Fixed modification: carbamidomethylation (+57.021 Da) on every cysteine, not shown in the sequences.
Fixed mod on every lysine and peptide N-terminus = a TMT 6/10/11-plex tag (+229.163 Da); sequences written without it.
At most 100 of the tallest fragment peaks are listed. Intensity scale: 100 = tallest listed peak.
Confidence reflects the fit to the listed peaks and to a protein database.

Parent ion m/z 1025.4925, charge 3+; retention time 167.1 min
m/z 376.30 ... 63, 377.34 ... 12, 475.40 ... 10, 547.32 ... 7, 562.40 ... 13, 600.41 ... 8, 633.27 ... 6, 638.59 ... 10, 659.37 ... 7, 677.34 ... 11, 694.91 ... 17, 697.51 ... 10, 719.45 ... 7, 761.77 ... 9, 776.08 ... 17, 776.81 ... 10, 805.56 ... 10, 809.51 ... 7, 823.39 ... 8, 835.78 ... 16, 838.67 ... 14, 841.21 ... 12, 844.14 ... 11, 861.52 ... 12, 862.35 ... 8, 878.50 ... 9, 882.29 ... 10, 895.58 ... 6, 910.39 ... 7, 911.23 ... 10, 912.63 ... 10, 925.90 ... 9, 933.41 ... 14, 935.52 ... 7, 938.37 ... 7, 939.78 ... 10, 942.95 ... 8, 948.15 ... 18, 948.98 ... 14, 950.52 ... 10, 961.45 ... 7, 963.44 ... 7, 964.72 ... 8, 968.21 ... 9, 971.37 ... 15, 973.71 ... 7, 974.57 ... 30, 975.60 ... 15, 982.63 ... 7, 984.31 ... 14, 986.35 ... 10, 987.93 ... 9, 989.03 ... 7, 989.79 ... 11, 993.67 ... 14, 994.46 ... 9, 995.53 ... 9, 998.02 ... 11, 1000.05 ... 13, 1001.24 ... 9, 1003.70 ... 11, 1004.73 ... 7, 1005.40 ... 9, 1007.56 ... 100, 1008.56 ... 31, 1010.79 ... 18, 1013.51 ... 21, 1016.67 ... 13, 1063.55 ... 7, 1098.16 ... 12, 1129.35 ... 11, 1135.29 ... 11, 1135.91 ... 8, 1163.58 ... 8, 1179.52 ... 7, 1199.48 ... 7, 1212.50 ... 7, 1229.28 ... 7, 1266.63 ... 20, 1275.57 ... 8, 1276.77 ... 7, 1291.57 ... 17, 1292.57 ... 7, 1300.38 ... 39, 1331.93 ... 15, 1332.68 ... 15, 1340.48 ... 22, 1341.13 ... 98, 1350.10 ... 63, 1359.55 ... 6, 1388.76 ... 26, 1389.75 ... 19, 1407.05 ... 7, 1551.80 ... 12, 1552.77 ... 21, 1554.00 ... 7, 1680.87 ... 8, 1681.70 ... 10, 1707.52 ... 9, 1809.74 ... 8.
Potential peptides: {"SPWN[Deamidated]FLGDELYEQSDEEQDSVK": "30%", "SPWNFLGDELYEQSDEEQ[Deamidated]DSVK": "25%", "SPWNFLGDELYEQ[Deamidated]SDEEQDSVK": "25%", "SPWNFLGDELYEQSDEEQDSVK with an M+1 precursor": "10%"}
Protein: Putative lipid scramblase CLPTM1 (Clptm1, Q8VBZ3) | Taxon: Mus musculus
Annotation (first sequence): 376.30 -> y(1); 475.40 -> y(2); 562.40 -> y(3); 677.34 -> y(4); 805.56 -> y(5); 1063.55 -> y(7); 633.27 -> y(9) 2+; 761.77 -> y(11) 2+; 964.72 -> y(14) 2+; 600.41 -> b(3); 1552.77 -> b(11); 776.81 -> b(11) 2+; 1681.70 -> b(12); 1809.74 -> b(13); 1135.91 -> b(17) 2+; 1199.48 -> b(18) 2+; 1300.38 -> b(20) 2+; 1350.10 -> b(21) 2+; 659.37 -> y(4)-H2O; 1229.28 -> y(19)-H2O 2+; 1291.57 -> b(20)-H2O 2+; 1341.13 -> b(21)-H2O 2+; 697.51 -> y(10) 2+ or b(4)-H2O; 377.34 -> y(1) isotope

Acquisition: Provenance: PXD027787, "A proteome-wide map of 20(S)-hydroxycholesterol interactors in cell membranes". The specimen is from Mus musculus. The sample: strain: NIH3T3; material: cell lysate; extract: biotinylated 20(S)-hydroxycholesterol probe pulldown; method: TMT6plex labelling, real-time search. The protein sample was treated with trypsin for digestion. The method of fragmentation was CID. Fragment masses are of low resolution, good to about 0.5 m/z.